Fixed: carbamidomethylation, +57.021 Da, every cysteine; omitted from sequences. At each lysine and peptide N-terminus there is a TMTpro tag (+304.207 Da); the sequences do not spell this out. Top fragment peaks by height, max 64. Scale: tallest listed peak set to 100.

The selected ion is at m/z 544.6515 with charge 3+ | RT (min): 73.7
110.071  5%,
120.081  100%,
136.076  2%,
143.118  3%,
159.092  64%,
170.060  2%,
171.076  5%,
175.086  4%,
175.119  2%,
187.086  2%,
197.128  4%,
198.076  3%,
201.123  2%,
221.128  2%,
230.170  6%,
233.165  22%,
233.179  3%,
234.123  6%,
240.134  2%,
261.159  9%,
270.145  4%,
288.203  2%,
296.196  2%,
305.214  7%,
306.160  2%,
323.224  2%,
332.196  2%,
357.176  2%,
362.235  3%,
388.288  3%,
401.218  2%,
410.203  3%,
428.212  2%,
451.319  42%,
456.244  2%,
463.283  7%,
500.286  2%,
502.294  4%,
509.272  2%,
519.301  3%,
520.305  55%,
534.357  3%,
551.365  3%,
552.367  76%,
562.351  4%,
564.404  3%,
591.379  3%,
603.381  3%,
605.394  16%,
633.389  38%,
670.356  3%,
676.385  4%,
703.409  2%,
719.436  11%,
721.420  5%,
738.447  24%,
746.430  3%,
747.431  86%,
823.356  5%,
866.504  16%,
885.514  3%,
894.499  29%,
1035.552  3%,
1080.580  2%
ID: GTGINFWTK
Confidence: 99%
Other possibilities: -
Monoisotopic mass: 1630.9328 Da; Share of listed intensity explained: 79%; Bonds covered: 8 of 8; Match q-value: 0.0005; Protein's organism: Rattus norvegicus; Measured neutral mass: 1630.933 Da; Order taken from the database: none
Ions assigned: 120.081 immonium F; 747.431 b5; 552.367 y2; 159.092 immonium W; 520.305 b3; 451.319 y1; 633.389 b4; 894.499 b6; 738.447 y3; 866.504 a6; 605.394 a4; 719.436 a5; 463.283 b2; 305.214 intact tag; 721.420 y3-NH3; 502.294 b3-H2O; 362.235 b1; 534.357 y2-H2O; 885.514 y4; 500.286 y5 2+; 1080.580 b7

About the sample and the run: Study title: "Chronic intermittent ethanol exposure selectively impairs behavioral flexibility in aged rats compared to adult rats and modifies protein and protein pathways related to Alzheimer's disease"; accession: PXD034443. Sample from Rattus norvegicus. The sample: material: hippocampus; time: young adult (8 weeks old at start); tmt mix: ethanol gavage and water gavage rats; fraction: 19. Cleavage enzyme: trypsin. Analysis was carried out on Q Exactive HF.